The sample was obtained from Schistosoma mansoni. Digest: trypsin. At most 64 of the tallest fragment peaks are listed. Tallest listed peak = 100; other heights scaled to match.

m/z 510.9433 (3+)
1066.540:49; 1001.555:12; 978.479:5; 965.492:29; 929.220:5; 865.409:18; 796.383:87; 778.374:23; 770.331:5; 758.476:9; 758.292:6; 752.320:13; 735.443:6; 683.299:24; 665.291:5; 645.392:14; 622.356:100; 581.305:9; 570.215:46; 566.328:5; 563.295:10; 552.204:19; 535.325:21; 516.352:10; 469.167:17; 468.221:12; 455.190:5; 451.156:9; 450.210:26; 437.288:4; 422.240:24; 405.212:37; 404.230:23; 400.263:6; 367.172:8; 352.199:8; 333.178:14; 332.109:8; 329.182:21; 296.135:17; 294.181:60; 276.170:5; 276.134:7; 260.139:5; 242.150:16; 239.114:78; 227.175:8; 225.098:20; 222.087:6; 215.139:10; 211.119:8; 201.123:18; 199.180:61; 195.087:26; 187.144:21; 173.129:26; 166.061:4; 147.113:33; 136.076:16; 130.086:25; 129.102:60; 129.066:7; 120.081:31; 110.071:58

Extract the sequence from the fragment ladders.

The precursor, m/z 510.9433 with charge state 3+, has neutral mass 1529.808 Da.

y series (read from the C-terminus; start 19.018, water plus a proton):
y1 147.113: +128.095 = K
y2 294.181: +147.068 = F
y3 422.240: +128.059 = Q
y4 535.325: +113.085 = L/I
y5 622.356: +87.031 = S
y6 735.443: +113.087 = L/I
y8 965.492: +230.049 = a mass that would fit D + D
y9 1066.540: +101.048 = T
Going from the last y ion to the whole peptide (MH+): 464.28 = residues left unassigned

b series (read from the N-terminus; start 1.007, a proton):
b2 227.175: +226.168 = a mass that would fit L/I + L/I
b? 566.328: +339.153 = residues left unassigned
b? 796.383: +230.055 = a mass that would fit D + D

Between the cleavages of b 227.175 and y 1066.540, by the precursor mass: 238.11 = a gap that may be H + T (this step gives no order)

Result: [226.168][238.11]T[230.055]LSLQFK, incomplete where a mass is shown. Any L could be I.

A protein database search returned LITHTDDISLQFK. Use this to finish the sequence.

LI weighs 226.168, for the gap of 226.168.
TH weighs 238.107, for the gap of 238.11.
DD weighs 230.054, for the gap of 230.055.
Its calculated mass is 1529.809 Da, and the precursor gives 1529.808.

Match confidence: 0.99
Peak annotations: H immonium at 110.071, F immonium at 120.081, y1-H2O at 129.102, y1-NH3 at 130.086, y1 at 147.113, int. IS-CO at 173.129, int. IT-CO at 187.144, a2 at 199.180, int. IS at 201.123, int. TH-CO at 211.119, int. IT at 215.139, b2 at 227.175, int. TH at 239.114, int. LQ at 242.150, int. QF at 276.134, y2-H2O at 276.170, y2 at 294.181, int. SLQ at 329.182, int. TDD at 332.109, int. ITH at 352.199, y3-H2O at 404.230, y3-NH3 at 405.212, y3 at 422.240, int. THTD at 455.190, int. HTDD at 469.167, y4 at 535.325, b5 at 566.328, y5 at 622.356, y6 at 735.443, b7-H2O at 778.374, b7 at 796.383, y8 at 965.492, y9 at 1066.540
Probable second peptide in the scan: SHAATLETLNDQIEQLKK, 4+, precursor 510.52. Ions: b2 at 225.098, b3 at 296.135, b4 at 367.172, b5 at 468.221, y4 at 516.352, b6 at 581.305, y5 at 645.392, y6 at 758.476